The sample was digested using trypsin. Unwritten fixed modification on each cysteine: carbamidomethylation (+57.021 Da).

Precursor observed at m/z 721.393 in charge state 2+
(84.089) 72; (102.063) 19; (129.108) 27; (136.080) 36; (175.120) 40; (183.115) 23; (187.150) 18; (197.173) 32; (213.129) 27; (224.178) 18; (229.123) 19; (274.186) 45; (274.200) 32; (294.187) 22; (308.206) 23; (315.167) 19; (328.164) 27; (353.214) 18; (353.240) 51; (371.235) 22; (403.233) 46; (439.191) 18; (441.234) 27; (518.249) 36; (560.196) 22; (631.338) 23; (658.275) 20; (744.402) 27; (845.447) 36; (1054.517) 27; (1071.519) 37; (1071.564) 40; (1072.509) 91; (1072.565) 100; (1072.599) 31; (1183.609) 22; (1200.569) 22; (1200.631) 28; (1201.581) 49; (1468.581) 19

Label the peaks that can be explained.
175.12	y1 +R
274.19	y2 +V
403.23	y3 +E
518.25	y4 +D
631.34	y5 +L
744.40	y6 +L
845.45	y7 +T
1071.56	y9 +PE
1200.63	y10 +E
371.24	b3 +KLE
1054.52	y9-NH3
1183.61	y10-NH3
224.18	b2-H2O
353.21	b3-H2O
441.23	internal PETL

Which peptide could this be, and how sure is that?
KLEPETLLDEVR
Certainty: 99%

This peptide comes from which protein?
Aconitate hydratase B (acnB, P56418, Helicobacter pylori), residues 320 to 331.

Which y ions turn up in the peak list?
y1, y2, y3, y4, y5, y6, y7, y9 and y10.